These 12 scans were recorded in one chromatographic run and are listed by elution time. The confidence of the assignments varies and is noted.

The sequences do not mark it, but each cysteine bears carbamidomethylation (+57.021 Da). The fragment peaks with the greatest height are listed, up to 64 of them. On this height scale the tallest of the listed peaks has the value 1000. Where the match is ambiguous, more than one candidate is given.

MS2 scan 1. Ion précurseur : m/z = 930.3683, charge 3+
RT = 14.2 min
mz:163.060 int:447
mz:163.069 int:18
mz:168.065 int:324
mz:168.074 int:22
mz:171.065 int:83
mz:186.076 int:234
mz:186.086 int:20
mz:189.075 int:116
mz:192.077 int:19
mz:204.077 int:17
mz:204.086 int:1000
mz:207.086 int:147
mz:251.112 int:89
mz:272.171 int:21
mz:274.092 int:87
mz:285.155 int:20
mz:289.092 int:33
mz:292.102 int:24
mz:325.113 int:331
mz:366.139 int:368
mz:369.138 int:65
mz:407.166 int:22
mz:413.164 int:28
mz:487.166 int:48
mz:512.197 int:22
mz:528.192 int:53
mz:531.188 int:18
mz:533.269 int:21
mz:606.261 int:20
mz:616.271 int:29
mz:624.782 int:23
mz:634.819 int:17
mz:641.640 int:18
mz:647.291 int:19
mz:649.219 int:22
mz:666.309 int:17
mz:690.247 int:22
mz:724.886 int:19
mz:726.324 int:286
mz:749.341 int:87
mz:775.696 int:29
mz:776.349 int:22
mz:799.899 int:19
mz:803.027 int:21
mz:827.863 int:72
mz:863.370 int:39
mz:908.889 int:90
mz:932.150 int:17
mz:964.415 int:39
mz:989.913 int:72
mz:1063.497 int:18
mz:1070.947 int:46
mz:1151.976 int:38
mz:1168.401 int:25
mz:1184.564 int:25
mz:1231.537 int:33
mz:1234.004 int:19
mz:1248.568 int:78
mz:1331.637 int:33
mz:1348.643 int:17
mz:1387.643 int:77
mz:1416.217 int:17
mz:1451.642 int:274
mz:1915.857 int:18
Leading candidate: ANVTSENNM[+15.9949]PR carrying about 1541 Da of N-glycan of unsettled composition
Posterior probability: 90%
Ion assignments: y_2 272.171 | y_5 647.291 | y_6 776.349 | y_7 863.370 | y_8 964.415 | y_9 1063.497 | b_2 186.086 | b_3 285.155 | b_2-H2O 168.074 | HexNAc-2H2O oxonium 168.065 | HexNAc-H2O oxonium 186.076 | HexNAc oxonium 204.086 | HexHexNAc oxonium 366.139 | Hex2HexNAc oxonium 528.192 | Y3^3+ 606.261 | Y0^2+ 624.782 | Y1^2+ 726.324 | Y2^2+ 827.863 | Y3^2+ 908.889 | Y4^2+ 989.913 | Y5^2+ 1070.947 | Y0 1248.568 | Y1 1451.642

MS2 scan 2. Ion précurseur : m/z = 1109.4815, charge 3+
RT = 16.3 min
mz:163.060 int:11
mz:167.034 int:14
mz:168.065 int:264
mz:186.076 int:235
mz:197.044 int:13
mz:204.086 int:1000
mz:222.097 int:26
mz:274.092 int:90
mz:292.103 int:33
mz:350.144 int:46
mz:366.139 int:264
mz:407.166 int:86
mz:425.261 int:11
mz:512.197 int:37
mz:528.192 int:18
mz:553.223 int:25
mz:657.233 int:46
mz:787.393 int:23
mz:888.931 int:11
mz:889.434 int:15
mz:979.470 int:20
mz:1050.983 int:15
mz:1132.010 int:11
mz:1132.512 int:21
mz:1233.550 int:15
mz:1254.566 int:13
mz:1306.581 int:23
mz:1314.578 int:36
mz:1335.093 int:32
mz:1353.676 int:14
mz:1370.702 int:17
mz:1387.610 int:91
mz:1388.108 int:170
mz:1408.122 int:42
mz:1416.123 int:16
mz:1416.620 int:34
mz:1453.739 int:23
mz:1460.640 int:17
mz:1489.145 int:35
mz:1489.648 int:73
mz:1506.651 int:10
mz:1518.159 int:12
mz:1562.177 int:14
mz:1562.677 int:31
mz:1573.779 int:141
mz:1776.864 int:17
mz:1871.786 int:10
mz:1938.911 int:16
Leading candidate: no reliable match

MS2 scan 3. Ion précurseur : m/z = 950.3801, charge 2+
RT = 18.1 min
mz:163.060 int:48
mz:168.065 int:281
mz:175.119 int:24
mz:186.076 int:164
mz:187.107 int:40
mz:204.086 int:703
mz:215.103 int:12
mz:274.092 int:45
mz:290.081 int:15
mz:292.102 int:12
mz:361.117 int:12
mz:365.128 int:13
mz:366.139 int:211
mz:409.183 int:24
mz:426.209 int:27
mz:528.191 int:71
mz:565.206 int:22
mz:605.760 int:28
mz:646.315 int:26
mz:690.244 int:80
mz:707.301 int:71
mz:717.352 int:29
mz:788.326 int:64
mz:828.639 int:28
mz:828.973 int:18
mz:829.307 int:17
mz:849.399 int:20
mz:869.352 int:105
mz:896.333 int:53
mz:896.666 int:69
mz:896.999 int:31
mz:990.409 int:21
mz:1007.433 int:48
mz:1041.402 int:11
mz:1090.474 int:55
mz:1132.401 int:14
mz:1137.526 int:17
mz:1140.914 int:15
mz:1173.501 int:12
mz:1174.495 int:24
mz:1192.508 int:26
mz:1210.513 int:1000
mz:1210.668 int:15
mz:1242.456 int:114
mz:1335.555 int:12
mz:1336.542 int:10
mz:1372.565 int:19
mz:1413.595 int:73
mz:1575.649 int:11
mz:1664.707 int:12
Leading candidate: GFCEAPGNR plus an N-glycan near 892 Da; its composition is open
Posterior probability: 90%
Ion assignments: y_1 175.119 | b_3 365.128 | b_5 565.206 | y_4-NH3 426.209 | HexNAc-2H2O oxonium 168.065 | HexNAc-H2O oxonium 186.076 | HexNAc oxonium 204.086 | HexHexNAc oxonium 366.139 | Hex2HexNAc oxonium 528.191 | Y1^2+ 605.760 | Y2^2+ 707.301 | Y3^2+ 788.326 | Y4^2+ 869.352 | Y0 1007.433 | Y1 1210.513 | Y2 1413.595 | Y3 1575.649 | int(CE) 290.081 | int(CEA) 361.117

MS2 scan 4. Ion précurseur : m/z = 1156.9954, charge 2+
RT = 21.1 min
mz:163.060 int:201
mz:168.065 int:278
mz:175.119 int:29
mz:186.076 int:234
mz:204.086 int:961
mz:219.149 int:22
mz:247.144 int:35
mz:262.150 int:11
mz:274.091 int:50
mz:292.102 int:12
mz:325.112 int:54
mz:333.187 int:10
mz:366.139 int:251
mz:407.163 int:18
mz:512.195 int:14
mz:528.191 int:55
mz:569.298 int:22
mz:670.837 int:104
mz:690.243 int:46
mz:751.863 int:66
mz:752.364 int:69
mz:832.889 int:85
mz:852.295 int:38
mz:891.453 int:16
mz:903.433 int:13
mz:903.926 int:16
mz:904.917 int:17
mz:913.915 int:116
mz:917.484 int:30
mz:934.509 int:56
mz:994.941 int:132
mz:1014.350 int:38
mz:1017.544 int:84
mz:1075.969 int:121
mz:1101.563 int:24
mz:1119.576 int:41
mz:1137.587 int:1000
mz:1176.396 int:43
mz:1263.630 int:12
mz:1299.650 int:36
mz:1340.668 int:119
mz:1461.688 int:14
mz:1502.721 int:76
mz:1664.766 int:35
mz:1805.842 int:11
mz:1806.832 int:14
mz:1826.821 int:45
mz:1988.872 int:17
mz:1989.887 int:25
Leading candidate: FVLQNASR, glycosylated (about 1378 Da of glycan, composition uncertain)
Posterior probability: 90%
Ion assignments: y_1 175.119 | y_2 262.150 | y_3 333.187 | b_2 247.144 | a_2 219.149 | HexNAc-2H2O oxonium 168.065 | HexNAc-H2O oxonium 186.076 | HexNAc oxonium 204.086 | HexHexNAc oxonium 366.139 | Hex2HexNAc oxonium 528.191 | Y1^2+ 569.298 | Y2^2+ 670.837 | Y3^2+ 751.863 | Y4^2+ 832.889 | Y5^2+ 913.915 | Y0 934.509 | Y1 1137.587 | Y2 1340.668 | Y3 1502.721 | Y4 1664.766 | Y5 1826.821 | Y3^2+ 13C 752.364

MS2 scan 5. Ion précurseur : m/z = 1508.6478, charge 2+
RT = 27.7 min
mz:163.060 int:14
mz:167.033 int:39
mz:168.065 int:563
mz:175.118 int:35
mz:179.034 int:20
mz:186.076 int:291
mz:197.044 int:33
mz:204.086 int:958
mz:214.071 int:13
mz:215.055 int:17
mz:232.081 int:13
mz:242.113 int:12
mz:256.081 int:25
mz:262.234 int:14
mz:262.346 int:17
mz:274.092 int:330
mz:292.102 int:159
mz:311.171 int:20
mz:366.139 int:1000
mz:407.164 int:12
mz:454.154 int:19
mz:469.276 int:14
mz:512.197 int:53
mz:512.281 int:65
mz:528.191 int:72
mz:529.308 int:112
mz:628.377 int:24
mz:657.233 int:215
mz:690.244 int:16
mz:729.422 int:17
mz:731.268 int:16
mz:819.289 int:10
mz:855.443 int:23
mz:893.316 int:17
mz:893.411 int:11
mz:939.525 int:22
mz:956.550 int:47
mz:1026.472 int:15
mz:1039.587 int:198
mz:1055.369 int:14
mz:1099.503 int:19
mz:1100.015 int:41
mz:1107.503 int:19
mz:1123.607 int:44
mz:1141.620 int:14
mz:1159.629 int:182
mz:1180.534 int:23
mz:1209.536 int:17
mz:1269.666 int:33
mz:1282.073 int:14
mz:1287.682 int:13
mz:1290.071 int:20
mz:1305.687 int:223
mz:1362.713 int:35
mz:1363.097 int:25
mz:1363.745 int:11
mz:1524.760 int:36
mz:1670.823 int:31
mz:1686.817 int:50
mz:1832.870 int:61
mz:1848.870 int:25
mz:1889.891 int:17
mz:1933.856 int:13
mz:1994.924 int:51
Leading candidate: N[+2059.7349]LTVPGSLR
Posterior probability: 90%
Elemental formula: C120H202N18O70
Explained intensity: 81%
Ion assignments: y_1 175.118 | y_5 529.308 | y_6 628.377 | y_7 729.422 | y_5-NH3 512.281 | b_3-H2O 311.171 | HexNAc-2H2O oxonium 168.065 | HexNAc-H2O oxonium 186.076 | HexNAc oxonium 204.086 | NeuAc-H2O oxonium 274.092 | NeuAc oxonium 292.102 | HexHexNAc oxonium 366.139 | HexHexNAcFuc oxonium 512.197 | Hex2HexNAc oxonium 528.191 | HexHexNAcNeuAc oxonium 657.233 | Y0 956.550 | Y1 1159.629 | Y1+Fuc 1305.687 | Y2 1362.713 | Y3 1524.760 | Y4 1686.817 | Y5 1848.870 | int(PGS) 242.113

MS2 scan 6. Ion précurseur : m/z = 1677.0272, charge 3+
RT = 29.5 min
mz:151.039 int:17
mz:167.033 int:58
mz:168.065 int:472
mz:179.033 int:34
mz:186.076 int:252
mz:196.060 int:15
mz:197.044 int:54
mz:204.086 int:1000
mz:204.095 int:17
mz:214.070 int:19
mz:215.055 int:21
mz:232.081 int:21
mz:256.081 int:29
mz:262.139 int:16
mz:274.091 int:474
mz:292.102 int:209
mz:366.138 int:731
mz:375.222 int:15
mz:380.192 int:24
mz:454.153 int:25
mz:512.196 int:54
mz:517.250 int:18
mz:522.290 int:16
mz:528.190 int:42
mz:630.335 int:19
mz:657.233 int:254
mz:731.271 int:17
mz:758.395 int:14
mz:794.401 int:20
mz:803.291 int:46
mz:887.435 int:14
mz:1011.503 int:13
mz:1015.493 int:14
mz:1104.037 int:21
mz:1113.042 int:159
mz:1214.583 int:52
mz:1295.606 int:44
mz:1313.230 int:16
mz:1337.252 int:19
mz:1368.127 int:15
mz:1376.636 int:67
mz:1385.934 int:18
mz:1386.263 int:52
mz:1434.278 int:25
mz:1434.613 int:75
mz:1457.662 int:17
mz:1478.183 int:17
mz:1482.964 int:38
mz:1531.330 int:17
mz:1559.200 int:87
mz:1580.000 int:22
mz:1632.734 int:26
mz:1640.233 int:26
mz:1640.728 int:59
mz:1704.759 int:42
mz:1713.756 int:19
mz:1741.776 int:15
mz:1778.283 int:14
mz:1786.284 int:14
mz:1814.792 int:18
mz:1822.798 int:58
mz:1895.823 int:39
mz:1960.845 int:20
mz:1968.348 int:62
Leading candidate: ELHHLQEQN[+3007.0580]VSNAFLDK
Posterior probability: 90%
Elemental formula: C203H322N34O112
Explained intensity: 77%
Ion assignments: y_2 262.139 | y_3 375.222 | y_4 522.290 | y_7 794.401 | b_3 380.192 | b_4 517.250 | b_5 630.335 | b_6 758.395 | b_7 887.435 | b_8 1015.493 | HexNAc-2H2O oxonium 168.065 | HexNAc-H2O oxonium 186.076 | HexNAc oxonium 204.086 | NeuAc-H2O oxonium 274.091 | NeuAc oxonium 292.102 | HexHexNAc oxonium 366.138 | HexHexNAcFuc oxonium 512.196 | Hex2HexNAc oxonium 528.190 | HexHexNAcNeuAc oxonium 657.233 | Y0^2+ 1011.503 | Y1^2+ 1113.042 | Y2^2+ 1214.583 | Y3^2+ 1295.606 | Y4^2+ 1376.636 | Y5^2+ 1457.662

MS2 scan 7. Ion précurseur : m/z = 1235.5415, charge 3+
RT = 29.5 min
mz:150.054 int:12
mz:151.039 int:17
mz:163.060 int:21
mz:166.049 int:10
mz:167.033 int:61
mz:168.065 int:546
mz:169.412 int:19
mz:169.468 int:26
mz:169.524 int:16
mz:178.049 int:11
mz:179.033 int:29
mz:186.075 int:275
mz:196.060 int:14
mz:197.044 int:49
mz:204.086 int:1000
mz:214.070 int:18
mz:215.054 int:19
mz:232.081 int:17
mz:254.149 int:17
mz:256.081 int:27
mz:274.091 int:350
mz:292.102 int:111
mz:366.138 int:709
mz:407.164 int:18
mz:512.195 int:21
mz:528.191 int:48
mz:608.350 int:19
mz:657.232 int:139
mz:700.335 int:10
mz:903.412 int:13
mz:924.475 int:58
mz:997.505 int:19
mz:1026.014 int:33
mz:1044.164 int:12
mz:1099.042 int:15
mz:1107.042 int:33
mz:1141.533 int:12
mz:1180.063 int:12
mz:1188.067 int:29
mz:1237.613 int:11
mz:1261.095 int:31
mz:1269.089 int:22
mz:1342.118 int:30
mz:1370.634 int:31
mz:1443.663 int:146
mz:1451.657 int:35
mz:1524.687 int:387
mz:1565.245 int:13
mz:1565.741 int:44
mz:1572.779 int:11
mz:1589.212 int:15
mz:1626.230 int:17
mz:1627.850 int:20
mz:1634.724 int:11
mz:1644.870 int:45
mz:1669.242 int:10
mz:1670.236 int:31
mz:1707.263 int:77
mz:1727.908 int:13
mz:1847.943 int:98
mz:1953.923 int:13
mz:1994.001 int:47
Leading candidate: none found

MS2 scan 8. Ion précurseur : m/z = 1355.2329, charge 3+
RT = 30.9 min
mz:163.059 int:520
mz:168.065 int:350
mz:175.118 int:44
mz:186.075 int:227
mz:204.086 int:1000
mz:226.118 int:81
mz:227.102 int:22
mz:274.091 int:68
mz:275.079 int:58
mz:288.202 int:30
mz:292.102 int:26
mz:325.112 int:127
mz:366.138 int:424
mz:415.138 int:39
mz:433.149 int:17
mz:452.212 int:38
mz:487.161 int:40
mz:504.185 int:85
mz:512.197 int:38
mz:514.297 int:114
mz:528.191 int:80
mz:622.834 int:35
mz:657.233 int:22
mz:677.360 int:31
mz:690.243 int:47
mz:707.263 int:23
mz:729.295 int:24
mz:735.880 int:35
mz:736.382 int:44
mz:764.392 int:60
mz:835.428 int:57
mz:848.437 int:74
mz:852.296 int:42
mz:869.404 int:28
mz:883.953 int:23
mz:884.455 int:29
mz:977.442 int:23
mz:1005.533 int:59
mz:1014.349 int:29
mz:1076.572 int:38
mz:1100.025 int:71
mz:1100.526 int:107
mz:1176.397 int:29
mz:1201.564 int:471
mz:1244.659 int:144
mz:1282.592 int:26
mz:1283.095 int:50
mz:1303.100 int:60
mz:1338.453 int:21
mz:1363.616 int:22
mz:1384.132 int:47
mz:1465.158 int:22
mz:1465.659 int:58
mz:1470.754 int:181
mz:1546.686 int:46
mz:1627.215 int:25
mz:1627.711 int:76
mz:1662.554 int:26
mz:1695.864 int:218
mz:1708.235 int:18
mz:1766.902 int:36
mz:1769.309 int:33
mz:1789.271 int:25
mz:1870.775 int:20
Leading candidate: NCSAAPQPEPAAGLASYPELR with an N-glycan of about 1865 Da, composition not settled
Posterior probability: 90%
Ion assignments: y_1 175.118 | y_2 288.202 | y_4 514.297 | y_5 677.360 | y_6 764.392 | y_7 835.428 | y_9 1005.533 | y_10 1076.572 | y_12 1244.659 | y_12^2+ 622.834 | y_14 1470.754 | y_14^2+ 735.880 | y_16 1695.864 | y_16^2+ 848.437 | y_17 1766.902 | y_17^2+ 883.953 | b_2 275.079 | b_4 433.149 | b_5 504.185 | b_7 729.295 | b_4-H2O 415.138 | b_5-NH3 487.161 | HexNAc-2H2O oxonium 168.065 | HexNAc-H2O oxonium 186.075 | HexNAc oxonium 204.086 | HexHexNAc oxonium 366.138 | Hex2HexNAc oxonium 528.191 | Y0^2+ 1100.025 | Y1^2+ 1201.564 | Y2^2+ 1303.100 | Y3^2+ 1384.132 | Y4^2+ 1465.158 | int(PQ) 226.118 | int(PE) 227.102 | int(PQPE) 452.212 | y_14^2+ 13C 736.382 | y_17^2+ 13C 884.455 | Y0^2+ 13C 1100.526 | Y4^2+ 13C 1465.659

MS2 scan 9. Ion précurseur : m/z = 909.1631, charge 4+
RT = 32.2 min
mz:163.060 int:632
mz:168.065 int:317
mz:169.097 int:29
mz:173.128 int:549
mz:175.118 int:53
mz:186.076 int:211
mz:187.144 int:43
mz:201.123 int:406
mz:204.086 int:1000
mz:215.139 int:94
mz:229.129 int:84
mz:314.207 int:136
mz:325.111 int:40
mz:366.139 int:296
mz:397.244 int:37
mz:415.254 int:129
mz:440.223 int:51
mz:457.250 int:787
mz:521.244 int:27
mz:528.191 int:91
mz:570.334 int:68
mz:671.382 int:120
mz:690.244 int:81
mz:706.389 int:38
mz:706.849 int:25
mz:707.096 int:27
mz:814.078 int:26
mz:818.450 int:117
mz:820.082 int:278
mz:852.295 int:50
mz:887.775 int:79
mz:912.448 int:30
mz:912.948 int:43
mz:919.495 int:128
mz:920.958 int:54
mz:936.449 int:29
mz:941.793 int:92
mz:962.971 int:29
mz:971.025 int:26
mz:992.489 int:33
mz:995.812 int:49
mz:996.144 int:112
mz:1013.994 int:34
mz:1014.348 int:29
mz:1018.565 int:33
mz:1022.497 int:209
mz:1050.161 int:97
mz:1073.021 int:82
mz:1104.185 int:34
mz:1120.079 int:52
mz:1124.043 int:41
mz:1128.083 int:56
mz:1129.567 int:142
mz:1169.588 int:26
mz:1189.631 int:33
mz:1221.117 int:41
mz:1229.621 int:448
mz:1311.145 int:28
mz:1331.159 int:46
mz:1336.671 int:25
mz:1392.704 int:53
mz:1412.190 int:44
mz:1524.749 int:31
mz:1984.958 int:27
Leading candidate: TVLTPATNHMGN[+1378.4757]VTFTIPANR
Posterior probability: 90%
Elemental formula: C150H245N31O70S
Explained intensity: 76%
Ion assignments: y_1 175.118 | y_4 457.250 | y_4^2+ 229.129 | y_5 570.334 | y_6 671.382 | y_7 818.450 | y_8 919.495 | y_9 1018.565 | y_11 1189.631 | y_17^2+ 920.958 | b_2 201.123 | b_3 314.207 | b_4 415.254 | b_13 1336.671 | y_4-NH3 440.223 | y_17-NH3^2+ 912.448 | y_18-NH3^2+ 962.971 | b_4-H2O 397.244 | a_2 173.128 | HexNAc-2H2O oxonium 168.065 | HexNAc-H2O oxonium 186.076 | HexNAc oxonium 204.086 | HexHexNAc oxonium 366.139 | Hex2HexNAc oxonium 528.191 | Y1^3+ 820.082 | Y2^3+ 887.775 | Y3^3+ 941.793 | Y4^3+ 995.812 | Y0^2+ 1128.083 | Y1^2+ 1229.621 | Y2^2+ 1331.159 | Y3^2+ 1412.190 | int(PA) 169.097 | int(LT-CO) 187.144 | int(LT) 215.139 | int(PATNH) 521.244 | y_17-NH3^2+ 13C 912.948 | Y4^3+ 13C 996.144

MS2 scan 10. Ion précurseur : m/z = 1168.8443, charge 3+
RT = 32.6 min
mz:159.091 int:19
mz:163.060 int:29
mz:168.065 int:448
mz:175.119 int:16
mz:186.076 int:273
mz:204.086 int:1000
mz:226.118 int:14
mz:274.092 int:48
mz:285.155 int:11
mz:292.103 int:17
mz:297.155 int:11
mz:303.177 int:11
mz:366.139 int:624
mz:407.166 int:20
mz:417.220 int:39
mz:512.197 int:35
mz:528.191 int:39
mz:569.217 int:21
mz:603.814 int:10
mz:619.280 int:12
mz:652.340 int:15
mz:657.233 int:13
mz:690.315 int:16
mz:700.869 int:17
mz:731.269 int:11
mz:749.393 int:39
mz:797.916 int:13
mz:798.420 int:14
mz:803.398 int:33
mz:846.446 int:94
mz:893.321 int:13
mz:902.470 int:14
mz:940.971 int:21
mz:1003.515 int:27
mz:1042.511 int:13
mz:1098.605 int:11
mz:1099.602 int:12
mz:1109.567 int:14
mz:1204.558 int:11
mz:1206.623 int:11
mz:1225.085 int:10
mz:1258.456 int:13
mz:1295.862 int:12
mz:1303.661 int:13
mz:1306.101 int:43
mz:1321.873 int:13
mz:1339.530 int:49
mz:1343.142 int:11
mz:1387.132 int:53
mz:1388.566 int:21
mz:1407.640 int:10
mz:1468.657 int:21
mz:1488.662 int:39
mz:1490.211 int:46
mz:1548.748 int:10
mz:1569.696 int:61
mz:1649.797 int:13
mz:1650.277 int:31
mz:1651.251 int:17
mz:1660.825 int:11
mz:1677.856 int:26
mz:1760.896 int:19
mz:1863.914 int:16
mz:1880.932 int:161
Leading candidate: NGIYNITVLASDQGGR carrying about 1826 Da of N-glycan of unsettled composition, taking the precursor as the M+1 isotope peak
Posterior probability: 90%
Ion assignments: y_1 175.119 | y_4 417.220 | y_6 619.280 | y_7 690.315 | y_8 803.398 | y_9 902.470 | y_10 1003.515 | b_3 285.155 | HexNAc-2H2O oxonium 168.065 | HexNAc-H2O oxonium 186.076 | HexNAc oxonium 204.086 | HexHexNAc oxonium 366.139 | Hex2HexNAc oxonium 528.191 | Y1^2+ 940.971 | Y2^2+ 1042.511 | Y4^2+ 1204.558 | Y0 1677.856 | Y1 1880.932

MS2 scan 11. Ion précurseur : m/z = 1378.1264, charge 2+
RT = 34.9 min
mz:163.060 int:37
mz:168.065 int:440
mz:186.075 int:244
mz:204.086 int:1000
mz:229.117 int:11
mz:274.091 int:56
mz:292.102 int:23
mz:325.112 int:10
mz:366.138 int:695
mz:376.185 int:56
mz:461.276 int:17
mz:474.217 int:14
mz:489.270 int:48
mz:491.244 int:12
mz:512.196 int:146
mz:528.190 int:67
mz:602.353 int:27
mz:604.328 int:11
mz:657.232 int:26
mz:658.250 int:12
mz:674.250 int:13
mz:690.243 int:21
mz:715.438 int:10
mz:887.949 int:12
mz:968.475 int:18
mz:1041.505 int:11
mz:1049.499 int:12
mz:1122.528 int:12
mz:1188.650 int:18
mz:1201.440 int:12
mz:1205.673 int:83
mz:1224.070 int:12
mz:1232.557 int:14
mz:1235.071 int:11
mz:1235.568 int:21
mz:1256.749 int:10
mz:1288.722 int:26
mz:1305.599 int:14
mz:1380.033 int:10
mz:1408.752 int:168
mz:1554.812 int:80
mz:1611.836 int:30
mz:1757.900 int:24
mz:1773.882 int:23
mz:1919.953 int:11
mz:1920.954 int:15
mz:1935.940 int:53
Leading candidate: LDFIILNETK with an N-glycan of about 1550 Da, composition not settled
Posterior probability: 90%
Ion assignments: y_4 491.244 | y_5 604.328 | b_2 229.117 | b_3 376.185 | b_4 489.270 | b_5 602.353 | b_6 715.438 | y_4-NH3 474.217 | a_4 461.276 | HexNAc-2H2O oxonium 168.065 | HexNAc-H2O oxonium 186.075 | HexNAc oxonium 204.086 | HexHexNAc oxonium 366.138 | HexHexNAcFuc oxonium 512.196 | Hex2HexNAc oxonium 528.190 | Y4^2+ 968.475 | Y5^2+ 1049.499 | Y0 1205.673 | Y1 1408.752 | Y1+Fuc 1554.812 | Y2 1611.836 | Y2+Fuc 1757.900 | Y3 1773.882 | Y4 1935.940

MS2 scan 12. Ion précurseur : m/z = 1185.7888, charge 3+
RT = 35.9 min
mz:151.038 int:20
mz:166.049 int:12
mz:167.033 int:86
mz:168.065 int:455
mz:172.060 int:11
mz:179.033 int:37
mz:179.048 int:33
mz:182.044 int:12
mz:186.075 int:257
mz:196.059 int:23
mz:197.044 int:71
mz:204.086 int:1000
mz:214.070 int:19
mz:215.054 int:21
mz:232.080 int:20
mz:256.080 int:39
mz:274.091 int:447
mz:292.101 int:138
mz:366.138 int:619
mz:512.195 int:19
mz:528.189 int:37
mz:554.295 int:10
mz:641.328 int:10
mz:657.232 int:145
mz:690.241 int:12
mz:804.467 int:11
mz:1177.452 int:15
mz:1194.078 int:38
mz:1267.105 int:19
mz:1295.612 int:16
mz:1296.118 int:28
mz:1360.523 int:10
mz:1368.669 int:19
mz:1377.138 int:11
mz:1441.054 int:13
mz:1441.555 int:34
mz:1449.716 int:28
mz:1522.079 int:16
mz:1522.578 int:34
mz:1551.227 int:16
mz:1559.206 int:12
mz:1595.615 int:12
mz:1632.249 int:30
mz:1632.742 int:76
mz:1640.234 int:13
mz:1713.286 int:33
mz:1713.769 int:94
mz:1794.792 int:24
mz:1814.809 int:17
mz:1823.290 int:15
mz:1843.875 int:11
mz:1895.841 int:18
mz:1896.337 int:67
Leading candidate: no reliable match

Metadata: Digestion was done with trypsin. Fragmentation method: HCD.